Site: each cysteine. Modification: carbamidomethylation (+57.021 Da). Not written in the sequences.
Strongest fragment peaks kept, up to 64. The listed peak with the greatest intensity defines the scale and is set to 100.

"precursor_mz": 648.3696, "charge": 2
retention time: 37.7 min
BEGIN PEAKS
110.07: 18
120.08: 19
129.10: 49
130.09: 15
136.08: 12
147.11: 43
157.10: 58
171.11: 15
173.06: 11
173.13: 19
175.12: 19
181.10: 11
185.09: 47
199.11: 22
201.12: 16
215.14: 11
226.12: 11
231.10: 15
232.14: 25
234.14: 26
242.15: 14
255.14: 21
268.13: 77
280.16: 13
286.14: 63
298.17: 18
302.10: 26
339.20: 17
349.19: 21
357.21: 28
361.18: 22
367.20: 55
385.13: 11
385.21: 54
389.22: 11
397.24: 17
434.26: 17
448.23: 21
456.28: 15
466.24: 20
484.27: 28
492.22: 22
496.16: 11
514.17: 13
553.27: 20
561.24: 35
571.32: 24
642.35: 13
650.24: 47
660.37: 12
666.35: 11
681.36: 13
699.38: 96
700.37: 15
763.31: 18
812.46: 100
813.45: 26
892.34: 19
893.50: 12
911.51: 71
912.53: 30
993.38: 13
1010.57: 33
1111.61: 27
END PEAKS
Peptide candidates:
1) SPTVVLGAHSLSK (prob. 99%)
Precursor error: +0.1 ppm | Intensity explained: 56% | Cleavages seen: 9 of 12 | From protein: Granzyme K (GZMK, P49863) | Observed mass: 1294.725 Da | Residues whose order the peaks leave open: S1-P2, G7-A8, S10-L11
Peak assignments: 110.07 immonium H, 129.10 y1-H2O, 130.09 y1-NH3, 147.11 y1, 157.10 a2, 171.11 int(LG), 173.13 int(TV-CO), 181.10 int(PT-H2O), 185.09 b2, 199.11 int(PT), 201.12 int(TV), 234.14 y2, 242.15 int(LGA), 268.13 b3-H2O, 280.16 int(PTV-H2O), 286.14 b3, 298.17 int(PTV), 357.21 a4, 367.20 b4-H2O, 385.21 b4, 397.24 int(PTVV), 434.26 y4, 456.28 a5, 484.27 b5, 571.32 y5, 699.38 y7, 812.46 y8

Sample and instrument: The specimen is from Homo sapiens. The sample: clinical group: histologically normal; time: adult; material: CD8+ T cells; extract: basic reversed-phase peptide fractionation; method: basic reversed-phase fractionation, LTQ Orbitrap Elite; fraction: 12. MS2 fragmentation method: HCD.